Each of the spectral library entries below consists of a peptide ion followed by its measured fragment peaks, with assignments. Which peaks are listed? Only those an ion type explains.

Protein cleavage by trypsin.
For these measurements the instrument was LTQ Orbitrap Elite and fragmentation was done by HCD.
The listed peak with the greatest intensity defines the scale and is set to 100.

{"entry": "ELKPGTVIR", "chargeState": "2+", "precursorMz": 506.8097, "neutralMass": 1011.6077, "masses": [155.080, 175.119, 215.139, 225.124, 242.186, 243.134, 288.201, 321.698, 353.219, 371.228, 376.742, 377.235, 385.747, 442.290, 497.805, 545.342, 625.372, 642.392, 770.483], "heights": [2, 4, 8, 1, 3, 2, 1, 3, 1, 1, 1, 2, 12, 1, 35, 4, 2, 100, 8], "ann": ["PG internal", "y1", "a2", "b2-H2O", "LK internal", "b2", "y2", "y6^2", "b3-H2O", "b3", "y7-H2O^2", "y7-NH3^2", "y7^2", "y8^2", "parent-H2O^2", "y5", "y6-NH3", "y6", "y7"]}
Match probability: 99%